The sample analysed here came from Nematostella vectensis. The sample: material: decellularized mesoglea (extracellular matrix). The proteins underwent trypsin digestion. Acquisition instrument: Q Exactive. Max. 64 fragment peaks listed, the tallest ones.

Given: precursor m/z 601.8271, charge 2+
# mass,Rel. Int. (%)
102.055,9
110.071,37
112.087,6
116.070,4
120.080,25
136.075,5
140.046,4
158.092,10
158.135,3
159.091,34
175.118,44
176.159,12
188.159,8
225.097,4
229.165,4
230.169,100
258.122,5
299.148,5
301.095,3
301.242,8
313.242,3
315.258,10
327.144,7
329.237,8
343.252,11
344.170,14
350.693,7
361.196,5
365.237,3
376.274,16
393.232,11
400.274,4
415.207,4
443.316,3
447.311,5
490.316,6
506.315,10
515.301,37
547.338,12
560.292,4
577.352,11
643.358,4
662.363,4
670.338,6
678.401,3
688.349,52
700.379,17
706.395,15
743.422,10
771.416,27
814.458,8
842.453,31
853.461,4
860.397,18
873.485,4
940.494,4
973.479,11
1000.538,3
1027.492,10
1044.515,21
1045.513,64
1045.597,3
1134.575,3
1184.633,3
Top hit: [TMT6plex]-LGDQGAAWR
Probability correct: 99%
Precursor mass error: -0.8 ppm
Share of listed intensity explained: 53%
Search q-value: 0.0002
Protein: MAM domain-containing protein (NEMVEDRAFT_v1g199073, A7RM00)
Position in protein: 333-341
Taxon: Nematostella vectensis
Neutral mass: 1201.640 Da
Peak annotations: {"112.087": "Imm-R-17", "158.092": "y1-17", "159.091": "Imm-W", "175.118": "y1", "230.169": "whole tag", "315.258": "a1", "343.252": "b1", "344.170": "y2-17", "361.196": "y2", "400.274": "b2", "415.207": "y3-17", "515.301": "b3", "560.292": "y5", "643.358": "b4", "688.349": "y6", "700.379": "b5", "743.422": "a6", "771.416": "b6", "814.458": "a7", "842.453": "b7", "860.397": "y8"}